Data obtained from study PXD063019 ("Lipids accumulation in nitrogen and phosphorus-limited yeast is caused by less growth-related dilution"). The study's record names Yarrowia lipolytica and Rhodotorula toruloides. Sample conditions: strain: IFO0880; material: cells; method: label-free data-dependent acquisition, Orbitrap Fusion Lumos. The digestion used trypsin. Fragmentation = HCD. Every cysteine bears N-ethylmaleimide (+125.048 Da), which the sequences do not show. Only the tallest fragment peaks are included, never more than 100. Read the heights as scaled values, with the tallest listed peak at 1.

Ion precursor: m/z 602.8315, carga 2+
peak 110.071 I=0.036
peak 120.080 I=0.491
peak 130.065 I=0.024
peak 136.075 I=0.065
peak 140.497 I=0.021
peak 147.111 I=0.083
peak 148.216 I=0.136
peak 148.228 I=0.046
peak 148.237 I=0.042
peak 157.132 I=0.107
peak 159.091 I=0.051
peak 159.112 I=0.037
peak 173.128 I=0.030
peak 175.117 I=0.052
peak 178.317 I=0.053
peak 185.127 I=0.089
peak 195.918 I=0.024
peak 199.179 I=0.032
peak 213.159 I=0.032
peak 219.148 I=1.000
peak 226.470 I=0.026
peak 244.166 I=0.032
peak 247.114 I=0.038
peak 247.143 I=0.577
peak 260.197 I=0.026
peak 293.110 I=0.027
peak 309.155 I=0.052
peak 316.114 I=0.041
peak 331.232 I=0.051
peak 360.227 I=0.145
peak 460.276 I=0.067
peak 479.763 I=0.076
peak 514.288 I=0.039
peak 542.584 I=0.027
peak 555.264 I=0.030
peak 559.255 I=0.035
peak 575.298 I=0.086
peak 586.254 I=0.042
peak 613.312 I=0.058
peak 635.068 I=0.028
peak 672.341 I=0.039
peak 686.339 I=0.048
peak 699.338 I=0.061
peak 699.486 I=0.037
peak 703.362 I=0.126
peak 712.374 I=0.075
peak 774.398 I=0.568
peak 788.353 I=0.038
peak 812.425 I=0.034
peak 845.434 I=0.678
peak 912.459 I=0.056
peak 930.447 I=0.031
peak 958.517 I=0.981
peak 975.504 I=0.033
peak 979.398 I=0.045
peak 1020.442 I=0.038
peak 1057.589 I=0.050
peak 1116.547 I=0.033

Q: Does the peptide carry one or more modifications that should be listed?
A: No modification to report.

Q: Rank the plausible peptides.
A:
  FVLAAQDEALK - 0.99

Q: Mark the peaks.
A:
ion	m/z
immonium F	120.080
y1	147.111
internal LA-CO	157.132
internal LA	185.127
internal VL	213.159
a2	219.148
b2	247.143
y2	260.197
internal DEA	316.114
y3	331.232
b3	360.227
y4	460.276
y9++	479.763
y5	575.298
y6-NH3	686.339
y6	703.362
y7	774.398
y8	845.434
y9	958.517
y10	1057.589

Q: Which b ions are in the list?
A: b2 and b3.

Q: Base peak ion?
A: The signal at m/z 219.148 corresponds to a2, namely the first 2 residues (FV), charge 1+, minus CO.